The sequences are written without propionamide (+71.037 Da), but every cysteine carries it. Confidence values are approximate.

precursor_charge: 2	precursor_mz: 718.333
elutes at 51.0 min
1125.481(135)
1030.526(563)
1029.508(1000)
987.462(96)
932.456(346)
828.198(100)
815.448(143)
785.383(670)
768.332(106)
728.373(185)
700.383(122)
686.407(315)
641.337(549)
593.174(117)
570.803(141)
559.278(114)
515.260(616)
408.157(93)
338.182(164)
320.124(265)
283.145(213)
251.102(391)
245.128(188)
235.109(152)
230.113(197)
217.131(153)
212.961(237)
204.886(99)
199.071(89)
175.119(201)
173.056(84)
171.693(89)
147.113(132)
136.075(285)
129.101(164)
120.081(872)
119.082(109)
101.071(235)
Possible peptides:
* GDFSPFGSPQGPSR: high
Modified residues: none | Elemental formula: C63H90N18O21 | Calculated monoisotopic mass: 1434.6528 Da | Intensity explained: 55% | Bonds covered: 8 of 13 | Protein match: RAB3 GTPase activating non-catalytic protein subunit 2 (RAB3GAP2, A0AAA9T768) | Protein positions: 450-463 | Species: Bos taurus | Observed mass: 1434.651 Da | Order not fixed by the main ion series: G1-D2, P9-S13
Annotated peaks:
| m/z | ion |
|---|---|
| 175.119 | y1 |
| 641.337 | y6 |
| 728.373 | y7 |
| 785.383 | y8 |
| 932.456 | y9 |
| 1029.508 | y10 |
| 515.260 | y10²⁺ |
| 173.056 | b2 |
| 320.124 | b3 |
| 245.128 | y2-NH3 |
| 235.109 | internal FS |
| 101.071 | immonium Q |
| 120.081 | immonium F |

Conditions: The material is from Bos taurus. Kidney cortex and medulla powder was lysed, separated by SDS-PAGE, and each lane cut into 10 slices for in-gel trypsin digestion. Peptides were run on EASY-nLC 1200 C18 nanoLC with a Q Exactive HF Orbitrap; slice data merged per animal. Experimental condition: strain: German Holstein; material: kidney cortex and medulla; medium: total mixed ration, 15% crude protein. enzyme=trypsin. Instrument for these spectra: Q Exactive HF.